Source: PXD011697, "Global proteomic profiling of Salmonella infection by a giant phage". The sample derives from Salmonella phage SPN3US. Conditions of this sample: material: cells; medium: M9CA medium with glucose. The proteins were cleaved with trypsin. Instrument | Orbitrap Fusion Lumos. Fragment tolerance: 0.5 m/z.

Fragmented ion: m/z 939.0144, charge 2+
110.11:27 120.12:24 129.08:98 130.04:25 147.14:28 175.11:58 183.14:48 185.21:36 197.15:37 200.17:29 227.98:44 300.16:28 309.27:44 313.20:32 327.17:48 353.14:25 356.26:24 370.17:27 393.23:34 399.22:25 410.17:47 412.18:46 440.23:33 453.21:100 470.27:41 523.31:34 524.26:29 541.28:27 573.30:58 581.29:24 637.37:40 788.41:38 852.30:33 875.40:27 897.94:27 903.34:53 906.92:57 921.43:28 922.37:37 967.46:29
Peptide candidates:
1. KVVLTGPSKDNTPM(+15.99)FVK - near certain, 99%
PTMs: oxidation on M14; Molecular formula: C84H141N21O25S; Theoretical neutral mass: 1876.0128 Da; Precursor mass error: +0.8 ppm; Intensity explained: 38%; Cleavages seen: 10 of 16; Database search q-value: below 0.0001; Neutral mass: 1876.014 Da; Order not shown by the fragments: G6-K9, N11-T12, P13-M14, F15-V16
Peak identities:
m/z 129.08: y1-H2O+
m/z 327.17: b3+
m/z 309.27: b3-H2O+
m/z 227.98: b2+
m/z 637.37: y5+
m/z 393.23: y3+
m/z 523.31: b5-H2O+
m/z 852.30: y7+
m/z 440.23: b4+
m/z 200.17: a2+
m/z 967.46: y8+
m/z 147.14: y1+
m/z 875.40: y16++
m/z 541.28: b5+
m/z 581.29: b6-NH3+
m/z 120.12: imm(F)